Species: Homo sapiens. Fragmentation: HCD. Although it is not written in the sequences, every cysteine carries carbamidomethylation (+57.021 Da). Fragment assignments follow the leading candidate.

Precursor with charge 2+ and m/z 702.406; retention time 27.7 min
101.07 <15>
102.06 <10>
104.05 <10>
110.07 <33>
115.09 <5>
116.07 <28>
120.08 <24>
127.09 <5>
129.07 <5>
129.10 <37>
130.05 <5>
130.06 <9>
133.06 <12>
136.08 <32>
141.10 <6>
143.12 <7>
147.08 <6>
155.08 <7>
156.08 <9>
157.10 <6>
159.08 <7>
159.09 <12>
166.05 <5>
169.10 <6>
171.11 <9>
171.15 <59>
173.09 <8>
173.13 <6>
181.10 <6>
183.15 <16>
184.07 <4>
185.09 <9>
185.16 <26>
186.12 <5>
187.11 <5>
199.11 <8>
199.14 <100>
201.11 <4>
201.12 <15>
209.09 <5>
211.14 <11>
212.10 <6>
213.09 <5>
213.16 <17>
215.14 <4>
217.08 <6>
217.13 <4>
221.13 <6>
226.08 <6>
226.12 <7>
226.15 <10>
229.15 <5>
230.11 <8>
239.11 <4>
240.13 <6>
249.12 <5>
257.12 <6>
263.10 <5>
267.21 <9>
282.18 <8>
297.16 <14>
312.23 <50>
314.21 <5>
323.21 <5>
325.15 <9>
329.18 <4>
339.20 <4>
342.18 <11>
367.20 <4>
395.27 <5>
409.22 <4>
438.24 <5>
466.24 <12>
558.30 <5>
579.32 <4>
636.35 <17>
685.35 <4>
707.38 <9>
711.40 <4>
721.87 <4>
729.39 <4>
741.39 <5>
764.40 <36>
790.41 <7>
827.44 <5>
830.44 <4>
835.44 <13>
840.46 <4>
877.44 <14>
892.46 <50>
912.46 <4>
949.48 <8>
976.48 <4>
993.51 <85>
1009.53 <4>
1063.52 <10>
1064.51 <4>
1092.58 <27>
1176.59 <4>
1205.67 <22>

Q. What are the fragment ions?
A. 409.22 is y3 +RAY; 466.24 is y4 +G; 579.32 is y5 +L; 636.35 is y6 +G; 707.38 is y7 +A; 764.40 is y8 +G; 835.44 is y9 +A; 892.46 is y10 +G; 993.51 is y11 +T; 1092.58 is y12 +V; 1205.67 is y13 +L; 199.14 is b2 +VV; 312.23 is b3 +L; 976.48 is y11-NH3; 171.15 is a2; 101.07 is int. GA-CO; 129.07 is int. GA; 143.12 is int. GL-CO; 159.08 is int. TG; 171.11 is int. GL; 173.13 is int. VT-CO; 185.16 is int. VL-CO; 201.12 is int. VT; 212.10 is int. TGA-H2O; 213.16 is int. VL; 230.11 is int. TGA; 257.12 is int. GAGA; 314.21 is int. LVT; 329.18 is int. VTGA; 136.08 is Imm-Y

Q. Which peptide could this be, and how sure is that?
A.
1) VVLVTGAGAGLGRAY [99%]

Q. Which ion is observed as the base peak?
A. Ion: b2. m/z: 199.14. Corresponds to the first 2 residues (VV), charge 1+.

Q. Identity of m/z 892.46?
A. The signal at m/z 892.46 corresponds to y10, namely the last 10 residues (GAGAGLGRAY), charge 1+.